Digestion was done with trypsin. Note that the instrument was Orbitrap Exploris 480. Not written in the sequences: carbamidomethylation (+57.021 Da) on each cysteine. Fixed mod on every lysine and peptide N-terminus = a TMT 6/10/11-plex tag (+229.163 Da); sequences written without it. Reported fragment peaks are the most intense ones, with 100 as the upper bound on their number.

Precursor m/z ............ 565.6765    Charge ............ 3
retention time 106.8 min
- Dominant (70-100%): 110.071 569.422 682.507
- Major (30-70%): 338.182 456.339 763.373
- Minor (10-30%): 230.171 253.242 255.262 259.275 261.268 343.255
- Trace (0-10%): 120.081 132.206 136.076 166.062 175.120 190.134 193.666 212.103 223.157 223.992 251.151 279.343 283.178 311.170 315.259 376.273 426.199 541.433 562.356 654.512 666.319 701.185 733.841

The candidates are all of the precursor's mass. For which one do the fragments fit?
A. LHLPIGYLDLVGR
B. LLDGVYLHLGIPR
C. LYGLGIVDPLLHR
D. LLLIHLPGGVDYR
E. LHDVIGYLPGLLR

The peptide is LLLIHLPGGVDYR (D).

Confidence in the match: 99%
Peak labels:
immonium H 110.071
immonium Y 136.076
y1 175.120
int(PGG) 212.103
int(IH-CO) 223.157
cleaved tag 230.171
int(IH) 251.151
int(PGGV) 311.170
a1 315.259
y2 338.182
b1 343.255
int(PGGVD) 426.199
b2 456.339
b3 569.422
a4 654.512
y6 666.319
b4 682.507
y7 763.373